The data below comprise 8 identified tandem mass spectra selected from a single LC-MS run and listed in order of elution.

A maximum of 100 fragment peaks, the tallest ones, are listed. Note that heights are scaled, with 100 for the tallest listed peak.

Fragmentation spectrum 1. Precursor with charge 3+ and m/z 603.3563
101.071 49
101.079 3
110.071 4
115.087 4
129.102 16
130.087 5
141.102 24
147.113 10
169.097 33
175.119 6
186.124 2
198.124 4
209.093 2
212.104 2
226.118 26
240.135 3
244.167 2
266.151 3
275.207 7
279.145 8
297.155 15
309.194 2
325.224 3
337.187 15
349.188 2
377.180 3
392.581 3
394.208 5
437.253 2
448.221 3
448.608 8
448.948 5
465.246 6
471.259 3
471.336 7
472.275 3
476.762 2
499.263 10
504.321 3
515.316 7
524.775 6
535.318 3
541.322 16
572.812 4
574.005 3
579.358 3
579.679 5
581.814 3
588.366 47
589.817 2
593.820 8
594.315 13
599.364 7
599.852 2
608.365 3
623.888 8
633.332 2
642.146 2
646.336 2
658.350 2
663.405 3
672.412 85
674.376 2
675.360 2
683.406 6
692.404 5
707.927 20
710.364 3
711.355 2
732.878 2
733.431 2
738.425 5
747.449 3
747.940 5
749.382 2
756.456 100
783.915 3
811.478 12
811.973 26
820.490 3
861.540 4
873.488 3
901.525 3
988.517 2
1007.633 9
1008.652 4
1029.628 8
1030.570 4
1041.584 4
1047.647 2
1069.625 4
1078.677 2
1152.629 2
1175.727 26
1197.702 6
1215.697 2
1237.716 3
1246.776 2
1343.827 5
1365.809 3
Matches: {"APQPAPAPAPSRPVPVKK": "99%"}
Share of listed intensity explained: 73% | Bonds covered: 12 of 17 | Protein match: Translation initiation factor IF-2 (infB, B2UQQ3) | Position in protein: 27-44 | Species: Akkermansia muciniphila | Residues the ladder does not order: P10-V14, P15-V16
What each peak is: imm(Q) 101.07, y1-H2O 129.10, y1-NH3 130.09, a2 141.10, y1 147.11, b2 169.10, PQ-CO internal 198.12, PQ internal 226.12, APA internal 240.14, PAP internal 266.15, y2 275.21, b3-H2O 279.15, b3 297.16, PVK internal 325.22, PAPA internal 337.19, b4-NH3 377.18, b4 394.21, a5 437.25, b5-NH3 448.22, b5 465.25, y4 471.34, y9++ 504.32, y11-H2O++ 579.36, y17+++ 579.68, y11++ 588.37, y12++ 623.89, b7 633.33, y13-H2O++ 663.41, y13++ 672.41, y14++ 707.93, y15-H2O++ 747.45, y15-NH3++ 747.94, y15++ 756.46, y16-H2O++ 811.48, y16-NH3++ 811.97, y16++ 820.49, y9 1007.63, y10 1078.68, y11 1175.73, y12 1246.78, y13 1343.83

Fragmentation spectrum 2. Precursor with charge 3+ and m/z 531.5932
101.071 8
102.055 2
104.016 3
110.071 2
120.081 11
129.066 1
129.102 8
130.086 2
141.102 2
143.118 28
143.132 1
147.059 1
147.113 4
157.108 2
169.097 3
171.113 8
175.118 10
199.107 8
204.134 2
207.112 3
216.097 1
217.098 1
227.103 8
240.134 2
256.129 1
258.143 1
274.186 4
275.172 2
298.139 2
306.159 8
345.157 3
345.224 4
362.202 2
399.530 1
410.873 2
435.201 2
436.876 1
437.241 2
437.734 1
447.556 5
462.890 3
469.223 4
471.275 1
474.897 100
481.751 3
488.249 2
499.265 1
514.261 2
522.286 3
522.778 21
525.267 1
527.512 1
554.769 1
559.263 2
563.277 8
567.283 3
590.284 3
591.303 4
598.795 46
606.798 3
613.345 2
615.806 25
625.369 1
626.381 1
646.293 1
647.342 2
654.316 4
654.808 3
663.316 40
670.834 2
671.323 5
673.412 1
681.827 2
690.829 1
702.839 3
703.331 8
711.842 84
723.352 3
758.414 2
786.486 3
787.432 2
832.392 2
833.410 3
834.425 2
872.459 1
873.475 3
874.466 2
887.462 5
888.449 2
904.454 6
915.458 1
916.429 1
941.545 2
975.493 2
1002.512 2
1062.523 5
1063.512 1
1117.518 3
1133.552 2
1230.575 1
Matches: {"FSQPASAAADRESAGK": "90%"}
Share of listed intensity explained: 18% | Bonds covered: 12 of 15 | Protein match: SLA1 homology domain-containing protein (Amuc_0137, B2ULT7) | Position in protein: 441-456 | Species: Akkermansia muciniphila | Residues the ladder does not order: S2-Q3, A9-D10, R11-E12
What each peak is: imm(Q) 101.07, imm(E) 102.06, imm(F) 120.08, y1-H2O 129.10, y1-NH3 130.09, y1 147.11, y2 204.13, a2 207.11, b2-H2O 217.10, y3-NH3 258.14, y3 275.17, b3-H2O 345.16, y4 362.20, y13+++ 410.87, y10++ 488.25, y12++ 567.28, y13-H2O++ 606.80, y13++ 615.81, y6 647.34, y14-H2O++ 670.83, b7-H2O 671.32, y15++ 723.35, y8 833.41, y9 904.45, y10 975.49, y11 1062.52, y12 1133.55

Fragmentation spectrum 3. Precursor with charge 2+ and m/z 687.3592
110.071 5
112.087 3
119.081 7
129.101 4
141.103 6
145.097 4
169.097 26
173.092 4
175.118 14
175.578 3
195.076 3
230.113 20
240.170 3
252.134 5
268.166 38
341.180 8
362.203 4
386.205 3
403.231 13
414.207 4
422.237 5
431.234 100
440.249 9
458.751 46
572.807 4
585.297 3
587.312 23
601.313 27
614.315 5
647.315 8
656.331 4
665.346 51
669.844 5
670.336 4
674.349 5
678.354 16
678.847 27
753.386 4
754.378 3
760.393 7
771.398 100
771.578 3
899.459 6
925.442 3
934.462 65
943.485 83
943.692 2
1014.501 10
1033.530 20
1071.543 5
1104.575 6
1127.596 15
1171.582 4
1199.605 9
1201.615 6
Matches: {"TQLDRLTDQQR": "99%"}
Share of listed intensity explained: 42% | Bonds covered: 7 of 10 | Protein match: Chromosome partition protein Smc (Amuc_0706, B2UQ08) | Position in protein: 141-151 | Species: Akkermansia muciniphila | Residues the ladder does not order: T1-Q2, L3-D4, T7-D8
What each peak is: imm(R-NH3) 112.09, y1 175.12, b2 230.11, y3-NH3 414.21, y3 431.23, y7++ 458.75, y9++ 572.81, y5 647.32, precursor-H2O++ 678.35, precursor-NH3++ 678.85, y6 760.39, y7-NH3 899.46, b8 943.49, y8-NH3 1014.50, b9 1071.54, b10 1199.61

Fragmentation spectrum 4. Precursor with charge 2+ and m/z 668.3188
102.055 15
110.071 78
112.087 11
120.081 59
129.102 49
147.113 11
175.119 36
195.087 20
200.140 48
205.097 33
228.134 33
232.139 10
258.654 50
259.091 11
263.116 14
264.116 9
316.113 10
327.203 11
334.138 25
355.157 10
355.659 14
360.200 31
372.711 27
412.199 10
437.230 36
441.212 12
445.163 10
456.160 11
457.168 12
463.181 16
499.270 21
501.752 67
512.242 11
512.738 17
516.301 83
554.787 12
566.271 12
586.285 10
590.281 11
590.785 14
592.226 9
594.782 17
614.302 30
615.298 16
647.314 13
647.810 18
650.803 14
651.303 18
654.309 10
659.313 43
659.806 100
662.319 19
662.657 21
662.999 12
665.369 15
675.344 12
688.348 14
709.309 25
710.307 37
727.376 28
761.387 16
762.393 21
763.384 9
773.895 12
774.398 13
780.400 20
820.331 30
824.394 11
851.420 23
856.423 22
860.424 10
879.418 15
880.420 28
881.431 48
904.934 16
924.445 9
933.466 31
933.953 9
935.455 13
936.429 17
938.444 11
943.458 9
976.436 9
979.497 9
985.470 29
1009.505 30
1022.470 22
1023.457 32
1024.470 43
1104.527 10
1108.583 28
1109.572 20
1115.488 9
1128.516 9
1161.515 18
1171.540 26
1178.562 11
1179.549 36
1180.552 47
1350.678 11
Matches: {"FGEEELDRQGR": "99%"}
Share of listed intensity explained: 38% | Bonds covered: 9 of 10 | Protein match: Glycosyltransferase (Amuc_0944, B2UQP1) | Position in protein: 172-182 | Species: Akkermansia muciniphila | Residues the ladder does not order: L6-D7
What each peak is: imm(E) 102.06, imm(R-NH3) 112.09, imm(F) 120.08, y1 175.12, b2 205.10, y2 232.14, GEE internal 316.11, b3 334.14, y3 360.20, y6++ 372.71, y7++ 437.23, b4 463.18, y4-NH3 499.27, y8++ 501.75, y4 516.30, y9++ 566.27, b5 592.23, y10++ 594.78, y5-NH3 614.30, precursor-H2O++ 659.31, precursor-NH3++ 659.81, y6-NH3 727.38, b7 820.33, y7-NH3 856.42, b8 976.44, y8-NH3 985.47, b10 1161.52, y10-NH3 1171.54

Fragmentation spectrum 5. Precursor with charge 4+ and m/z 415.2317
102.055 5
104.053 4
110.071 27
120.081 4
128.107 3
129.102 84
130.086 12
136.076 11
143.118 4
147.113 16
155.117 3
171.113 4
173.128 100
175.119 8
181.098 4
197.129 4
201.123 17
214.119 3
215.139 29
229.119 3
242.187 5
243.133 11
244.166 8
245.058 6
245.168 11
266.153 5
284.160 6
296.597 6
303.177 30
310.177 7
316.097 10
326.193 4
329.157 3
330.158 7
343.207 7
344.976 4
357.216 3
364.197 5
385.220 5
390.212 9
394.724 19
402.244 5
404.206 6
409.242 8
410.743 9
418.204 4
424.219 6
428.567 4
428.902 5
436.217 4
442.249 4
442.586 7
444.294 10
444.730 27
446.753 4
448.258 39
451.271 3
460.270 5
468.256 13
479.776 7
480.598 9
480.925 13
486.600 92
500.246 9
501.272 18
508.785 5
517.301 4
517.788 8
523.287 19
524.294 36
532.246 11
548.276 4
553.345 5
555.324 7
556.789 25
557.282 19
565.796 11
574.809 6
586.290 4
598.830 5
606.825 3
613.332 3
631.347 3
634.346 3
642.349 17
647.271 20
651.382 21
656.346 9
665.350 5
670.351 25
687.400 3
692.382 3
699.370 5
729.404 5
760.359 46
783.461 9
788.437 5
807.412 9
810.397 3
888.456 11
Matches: {"SLDLRDGIHKVNYK": "99%"}
Share of listed intensity explained: 45% | Bonds covered: 11 of 13 | Protein match: Glycosyl hydrolase (Amuc_1120, B2UR61) | Position in protein: 147-160 | Species: Akkermansia muciniphila | Residues the ladder does not order: L4-D6
What each peak is: imm(H) 110.07, y1-H2O 129.10, y1-NH3 130.09, imm(Y) 136.08, y1 147.11, a2 173.13, b2 201.12, y2 310.18, y5++ 326.19, RDG internal 329.16, DLR internal 385.22, y6++ 394.72, y3 424.22, y11+++ 448.26, y7++ 451.27, y8++ 479.78, y12+++ 486.60, DLRD internal 500.25, y4 523.29, y13+++ 524.29, y10-NH3++ 606.83, y5 651.38, y6 788.44
Probably mixed in: LEIKLDNDQR, 3+, precursor 415.23. Ions: y1 175.12, b2 243.13, y2 303.18, y3 418.20, y4 532.25, y5 647.27, y6 760.36, y7 888.46

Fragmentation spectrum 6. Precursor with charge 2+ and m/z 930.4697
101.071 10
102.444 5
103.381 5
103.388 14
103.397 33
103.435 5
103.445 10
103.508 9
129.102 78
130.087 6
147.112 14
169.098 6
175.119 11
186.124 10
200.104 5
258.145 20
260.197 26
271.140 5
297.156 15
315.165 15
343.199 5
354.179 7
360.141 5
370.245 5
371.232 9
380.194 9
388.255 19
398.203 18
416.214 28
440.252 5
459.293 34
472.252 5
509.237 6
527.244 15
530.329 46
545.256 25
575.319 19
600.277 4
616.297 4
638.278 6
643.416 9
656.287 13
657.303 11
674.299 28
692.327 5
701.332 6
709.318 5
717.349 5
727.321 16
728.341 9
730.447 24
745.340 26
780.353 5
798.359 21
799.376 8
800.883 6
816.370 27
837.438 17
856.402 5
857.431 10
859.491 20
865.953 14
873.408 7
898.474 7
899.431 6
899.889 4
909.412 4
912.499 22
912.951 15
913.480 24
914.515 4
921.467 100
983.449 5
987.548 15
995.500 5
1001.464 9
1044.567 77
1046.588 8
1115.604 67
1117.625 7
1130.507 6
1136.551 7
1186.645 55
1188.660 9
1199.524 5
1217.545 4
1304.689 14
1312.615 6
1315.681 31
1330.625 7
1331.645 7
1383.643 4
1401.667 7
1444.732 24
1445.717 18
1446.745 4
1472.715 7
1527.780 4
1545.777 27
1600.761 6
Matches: {"EGKTEEAAGQESIAAQLK": "99%"}
Share of listed intensity explained: 75% | Bonds covered: 17 of 17 | Protein match: Anion transporter (Amuc_0859, B2UQF7) | Position in protein: 155-172 | Species: Akkermansia muciniphila | Residues the ladder does not order: none
What each peak is: imm(Q) 101.07, y1-H2O 129.10, y1-NH3 130.09, y1 147.11, GK internal 186.12, AQ internal 200.10, y2 260.20, AAQ internal 271.14, b3-H2O 297.16, b3 315.17, SIAA internal 343.20, TEE internal 360.14, y3-H2O 370.25, y3-NH3 371.23, y3 388.26, b4-H2O 398.20, b4 416.21, y4 459.29, b5-H2O 527.24, y5 530.33, b5 545.26, y6 643.42, b6-H2O 656.29, b13-NH3++ 657.30, b6 674.30, b14-H2O++ 692.33, b14++ 701.33, b7-H2O 727.32, b15-NH3++ 728.34, y7 730.45, b7 745.34, b8-H2O 798.36, b16++ 800.88, b8 816.37, y16++ 837.44, b17++ 857.43, y8 859.49, y17++ 865.95, b9 873.41, precursor-H2O++ 921.47, b10-H2O 983.45, y9 987.55, b10 1001.46, y10 1044.57, y11 1115.60, b11 1130.51, y12 1186.65, b12-H2O 1199.52, b12 1217.55, b13-H2O 1312.62, y13 1315.68, b13 1330.63, b14-H2O 1383.64, b14 1401.67, y14 1444.73, b15 1472.72, y15-H2O 1527.78, y15 1545.78, b16 1600.76

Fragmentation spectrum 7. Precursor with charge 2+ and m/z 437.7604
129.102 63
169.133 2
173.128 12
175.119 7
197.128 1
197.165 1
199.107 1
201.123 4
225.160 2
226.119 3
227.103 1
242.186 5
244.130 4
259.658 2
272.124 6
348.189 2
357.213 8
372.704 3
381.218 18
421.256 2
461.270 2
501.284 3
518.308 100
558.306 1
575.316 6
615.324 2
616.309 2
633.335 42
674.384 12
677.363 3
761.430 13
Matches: {"IKDPFVR": "99%"}
Share of listed intensity explained: 64% | Bonds covered: 5 of 6 | Protein match: Putative lipoprotein (Amuc_2001, B2UP41) | Position in protein: 124-130 | Species: Akkermansia muciniphila | Residues the ladder does not order: F5-V6
What each peak is: y1 175.12, b2-NH3 225.16, b2 242.19, KD internal 244.13, y4++ 259.66, b3 357.21, y6-NH3++ 372.70, y6++ 381.22, y3 421.26, y4-NH3 501.28, y4 518.31, y5-H2O 615.32, y5-NH3 616.31, y5 633.34, y6 761.43

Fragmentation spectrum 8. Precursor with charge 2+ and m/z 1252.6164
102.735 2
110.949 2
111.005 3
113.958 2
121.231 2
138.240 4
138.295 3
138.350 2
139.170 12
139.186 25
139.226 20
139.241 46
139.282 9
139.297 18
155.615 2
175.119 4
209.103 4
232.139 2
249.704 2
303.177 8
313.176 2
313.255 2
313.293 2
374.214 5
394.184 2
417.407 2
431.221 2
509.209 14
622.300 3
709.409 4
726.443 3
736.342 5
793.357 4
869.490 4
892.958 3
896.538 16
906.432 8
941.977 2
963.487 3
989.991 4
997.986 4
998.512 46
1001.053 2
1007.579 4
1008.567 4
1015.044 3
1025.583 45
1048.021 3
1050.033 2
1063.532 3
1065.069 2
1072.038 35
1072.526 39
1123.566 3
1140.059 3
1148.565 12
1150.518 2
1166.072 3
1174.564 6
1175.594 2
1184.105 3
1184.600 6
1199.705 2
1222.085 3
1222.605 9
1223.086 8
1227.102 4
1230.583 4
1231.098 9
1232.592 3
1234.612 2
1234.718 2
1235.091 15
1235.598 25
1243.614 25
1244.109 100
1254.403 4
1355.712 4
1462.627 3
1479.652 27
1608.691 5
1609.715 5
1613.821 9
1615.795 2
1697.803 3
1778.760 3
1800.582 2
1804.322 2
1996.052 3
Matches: {"HAGQDLNGIGGENTDEGLPVRAAGR": "99%"}
Share of listed intensity explained: 50% | Bonds covered: 16 of 24 | Protein match: Peptidase M23 (Amuc_0253, B2UME7) | Position in protein: 106-130 | Species: Akkermansia muciniphila | Residues the ladder does not order: G3-Q4, G10-E12, N13-D15, G17-L18, P19-R21
What each peak is: y1 175.12, b2 209.10, y2 232.14, y3 303.18, y4 374.21, b4 394.18, b5 509.21, b6 622.30, y7-NH3 709.41, y7 726.44, b7 736.34, b8 793.36, y9 896.54, b9 906.43, y19++ 941.98, y20-NH3++ 989.99, y20++ 998.51, y10-H2O 1007.58, y10-NH3 1008.57, y10 1025.58, y11-NH3 1123.57, y23-NH3++ 1140.06, y23++ 1148.57, y24-NH3++ 1175.59, y24++ 1184.11, y24++ iso1 1184.60, precursor-H2O++ 1243.61, precursor-NH3++ 1244.11, y13 1355.71, b15-NH3 1462.63, b15 1479.65, b16 1608.69, b18 1778.76, y20 1996.05

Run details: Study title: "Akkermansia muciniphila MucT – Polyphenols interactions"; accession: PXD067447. Origin (species): Akkermansia muciniphila ATCC BAA-835. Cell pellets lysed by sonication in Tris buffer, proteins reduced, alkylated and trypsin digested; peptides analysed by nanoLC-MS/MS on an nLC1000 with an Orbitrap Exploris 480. Experimental condition: strain: MucT (ATCC BAA-835); material: cells; medium: basal medium; treatment: vehicle control; time: 21 h. Digestion was done with trypsin. For these measurements the instrument was Orbitrap Exploris 480 and fragmentation was done by HCD.